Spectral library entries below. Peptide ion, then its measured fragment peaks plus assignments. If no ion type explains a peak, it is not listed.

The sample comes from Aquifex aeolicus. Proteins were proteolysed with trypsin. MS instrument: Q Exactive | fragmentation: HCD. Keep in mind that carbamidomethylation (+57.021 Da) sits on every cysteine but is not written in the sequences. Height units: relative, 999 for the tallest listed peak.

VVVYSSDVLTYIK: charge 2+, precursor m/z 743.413
1) [171.149, 785] a2
2) [185.165, 63] VL-CO internal
3) [187.144, 14] LT-CO internal
4) [199.144, 999] b2
5) [213.159, 43] VL internal
6) [215.139, 51] LT internal
7) [223.108, 18] YS-CO internal
8) [235.144, 227] VY-CO internal
9) [251.102, 40] YS internal
10) [260.196, 42] y2
11) [263.139, 92] VY internal
12) [265.118, 30] TY internal
13) [277.155, 14] YI internal
14) [290.098, 15] SSD internal
15) [298.212, 237] b3
16) [332.161, 25] VYS-H2O internal
17) [350.171, 29] VYS internal
18) [362.207, 32] VVY internal
19) [378.202, 23] LTY internal
20) [389.165, 21] SSDV internal
21) [423.261, 88] y3
22) [453.160, 38] YSSD internal
23) [524.309, 164] y4
24) [637.395, 121] y5
25) [736.461, 83] y6
26) [750.365, 18] b7
27) [851.482, 70] y7
28) [920.499, 18] y8-H2O
29) [938.522, 198] y8
30) [1007.538, 34] y9-H2O
31) [1025.551, 583] y9
32) [1170.604, 32] y10-H2O
33) [1188.615, 580] y10
34) [1269.662, 19] y11-H2O
35) [1287.682, 451] y11
36) [1386.757, 29] y12
Confidence: firm

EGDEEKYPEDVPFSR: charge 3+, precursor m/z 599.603
1) [169.061, 33] b2-H2O
2) [175.119, 113] y1
3) [253.639, 316] y4^2
4) [262.151, 71] y2
5) [284.087, 53] b3-H2O
6) [342.129, 142] PED internal
7) [409.219, 133] y3
8) [413.131, 50] b4-H2O
9) [473.736, 45] y8^2
10) [489.250, 76] y4-NH3
11) [506.272, 999] y4
12) [542.174, 69] b5-H2O
13) [605.338, 136] y5
14) [619.321, 132] y10^2
15) [670.263, 37] b6-H2O
16) [720.367, 136] y6
17) [748.352, 85] y12^2
18) [833.330, 266] b7-H2O
19) [851.343, 57] b7
20) [946.462, 137] y8
21) [1174.449, 162] b10-H2O
22) [1192.473, 53] b10
Confidence: firm

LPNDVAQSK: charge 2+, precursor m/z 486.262
1) [171.113, 16] VA internal
2) [183.149, 102] a2
3) [184.108, 22] PN-CO internal
4) [187.107, 15] DV-CO internal
5) [200.105, 14] AQ internal
6) [211.144, 47] b2
7) [212.103, 98] PN internal
8) [215.104, 13] DV internal
9) [216.134, 32] y2-H2O
10) [230.078, 22] ND internal
11) [234.145, 100] y2
12) [258.145, 62] y5-NH3^2
13) [327.129, 70] PND internal
14) [329.146, 32] NDV internal
15) [344.194, 19] y3-H2O
16) [345.177, 28] y3-NH3
17) [362.205, 48] y3
18) [420.715, 18] y8-H2O^2
19) [421.208, 127] y8-NH3^2
20) [426.200, 39] PNDV internal
21) [429.719, 999] y8^2
22) [433.240, 180] y4
23) [477.750, 28] precursor-NH3^2
24) [497.236, 31] PNDVA internal
25) [532.312, 83] y5
26) [625.293, 23] PNDVAQ internal
27) [647.337, 166] y6
28) [744.357, 46] y7-NH3
29) [761.378, 450] y7
30) [858.434, 199] y8
Confidence: firm

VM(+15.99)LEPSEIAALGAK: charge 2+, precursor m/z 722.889
1) [183.112, 74] b2-CH4SO
2) [201.124, 92] y2-NH3
3) [219.113, 44] a2
4) [247.111, 567] b2
5) [258.146, 38] y3-NH3
6) [275.172, 42] y3
7) [296.198, 28] b3-CH4SO
8) [360.195, 236] b3
9) [388.254, 61] y4
10) [390.170, 81] M(+15.99)LE internal
11) [425.236, 44] b4-CH4SO
12) [427.221, 45] LEPS internal
13) [459.291, 49] y5
14) [461.241, 52] a4
15) [478.774, 41] y10^2
16) [489.239, 104] b4
17) [530.332, 43] y6
18) [569.289, 69] PSEIAA internal
19) [643.416, 50] y7
20) [690.890, 37] precursor-CH4SO^2
21) [859.476, 31] y9
22) [956.541, 999] y10
23) [1067.575, 55] y11-H2O
24) [1085.578, 157] y11
25) [1198.672, 285] y12
Confidence: firm